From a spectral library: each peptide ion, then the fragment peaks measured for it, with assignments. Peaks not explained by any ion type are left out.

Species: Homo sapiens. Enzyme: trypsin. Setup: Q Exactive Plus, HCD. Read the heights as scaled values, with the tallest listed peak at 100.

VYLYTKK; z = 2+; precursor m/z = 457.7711
129.103 70 y1-H2O
130.087 14 y1-NH3
136.076 100 imm. Y
147.113 19 y1
212.139 6 TK-H2O internal
230.150 24 TK internal
235.144 48 a2
249.160 12 YL-CO internal
257.198 3 y2-H2O
263.139 15 b2
265.118 3 YT internal
275.208 13 y2
277.155 10 YL internal
376.257 13 y3
378.204 3 LYT internal
393.214 3 YTK internal
521.314 3 y4-H2O
539.320 16 y4
652.404 25 y5
815.471 14 y6
ID confidence: very high, 99%

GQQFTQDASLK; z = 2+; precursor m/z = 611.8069
120.081 30 imm. F
129.103 100 y1-H2O
130.087 26 y1-NH3
147.113 48 y1
158.093 16 a2
169.061 56 b2-NH3
186.088 76 b2
260.198 16 y2
297.120 26 b3-NH3
314.144 19 b3
345.140 10 TQD internal
347.230 26 y3
418.268 31 y4
510.263 18 y9-H2O(2+)
533.294 31 y5
644.328 12 y6-NH3
661.353 19 y6
762.402 52 y7
891.458 8 y8-H2O
909.470 37 y8
946.385 12 b9-NH3
1020.503 18 y9-NH3
1037.529 16 y9
ID confidence: very high, 99%

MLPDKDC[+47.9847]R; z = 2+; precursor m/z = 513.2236
158.092 3 y1-NH3
175.119 53 y1
185.092 4 PD-CO internal
213.088 7 PD internal
217.137 100 a2
244.131 4 DK internal
245.132 12 b2
326.113 52 y2
382.156 4 y6-H2O(2+)
391.161 55 y6(2+)
423.133 2 y3-H2O
441.141 16 y3
456.209 13 PDKD internal
552.213 2 y4-NH3
569.236 24 y4
666.256 2 y5-H2O
684.262 34 y5
763.300 3 y6-H2O
764.291 3 y6-NH3
781.315 62 y6
ID confidence: high, 90%